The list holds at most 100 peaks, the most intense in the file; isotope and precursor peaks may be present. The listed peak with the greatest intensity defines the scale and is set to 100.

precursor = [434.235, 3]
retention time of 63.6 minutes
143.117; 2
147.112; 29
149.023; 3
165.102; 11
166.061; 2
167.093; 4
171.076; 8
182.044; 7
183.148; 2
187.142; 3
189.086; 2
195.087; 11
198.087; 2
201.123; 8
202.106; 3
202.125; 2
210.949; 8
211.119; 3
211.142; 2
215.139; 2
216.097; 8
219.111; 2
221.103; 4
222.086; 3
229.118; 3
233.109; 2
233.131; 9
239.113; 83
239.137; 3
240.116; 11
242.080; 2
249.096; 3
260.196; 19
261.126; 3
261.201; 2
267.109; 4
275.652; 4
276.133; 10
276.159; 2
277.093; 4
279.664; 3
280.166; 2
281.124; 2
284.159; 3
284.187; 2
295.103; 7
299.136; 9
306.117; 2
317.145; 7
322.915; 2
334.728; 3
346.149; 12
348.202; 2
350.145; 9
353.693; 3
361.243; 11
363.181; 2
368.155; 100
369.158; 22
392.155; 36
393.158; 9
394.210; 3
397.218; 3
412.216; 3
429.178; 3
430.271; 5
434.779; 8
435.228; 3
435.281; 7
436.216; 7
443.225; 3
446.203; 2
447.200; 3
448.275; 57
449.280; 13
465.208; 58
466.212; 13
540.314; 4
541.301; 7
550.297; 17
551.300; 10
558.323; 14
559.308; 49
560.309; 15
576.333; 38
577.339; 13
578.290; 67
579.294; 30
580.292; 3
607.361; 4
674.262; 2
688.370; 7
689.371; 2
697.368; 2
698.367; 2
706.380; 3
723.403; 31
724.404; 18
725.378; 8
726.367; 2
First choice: THEPLFQSTIK, 99%
Molecular formula: C59H93N15O18; Theoretical neutral mass: 1299.6823 Da; Cleavages seen: 9 of 10; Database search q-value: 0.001; Residues whose order the peaks leave open: T1-H2
Peak annotations: y1 at 147.112, internal-ST-H2O at 171.076, internal-PL-CO at 183.148, internal-TI-CO at 187.142, internal-ST at 189.086, internal-QS-H2O at 198.087, a2 at 211.119, internal-PL at 211.142, internal-TI at 215.139, internal-QS at 216.097, b2-H2O at 221.103, b4²⁺ at 233.109, b2 at 239.113, b2 iso1 at 240.116, internal-HE-H2O at 249.096, y2 at 260.196, y2 iso1 at 261.201, internal-HE at 267.109, internal-FQ at 276.133, y5-H2O²⁺ at 279.664, internal-QST-H2O at 299.136, internal-QST at 317.145, b3-H2O at 350.145, y6-NH3²⁺ at 353.693, y3 at 361.243, b6²⁺ at 363.181, b3 at 368.155, b3 iso1 at 369.158, b4-H2O at 447.200, y4 at 448.275, y4 iso1 at 449.280, b4 at 465.208, b4 iso1 at 466.212, a5 at 550.297, a5 iso1 at 551.300, y5-H2O at 558.323, y5-NH3 at 559.308, y5-NH3 iso1 at 560.309, y5 at 576.333, y5 iso1 at 577.339, b5 at 578.290, b5 iso1 at 579.294, b5 iso2 at 580.292, y6-NH3 at 706.380, y6 at 723.403, y6 iso1 at 724.404

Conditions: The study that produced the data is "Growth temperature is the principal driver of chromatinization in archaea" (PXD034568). The study asks what drives the large variation in nucleoid-associated protein (NAP) abundance across archaea, combining phylogenomics with quantitative proteomics. This deposit holds whole-cell extract proteomes of Methanomassiliicoccus luminyensis, used to measure relative NAP investment as a fraction of total protein. Experimental condition: organism: Methanomassiliicoccus luminyensis; strain: DSM 25720; material: cells; extract: whole cell extract; time: 10 days growth. Enzymatic digestion was performed using trypsin. MS/MS on Q Exactive, fragmentation by HCD.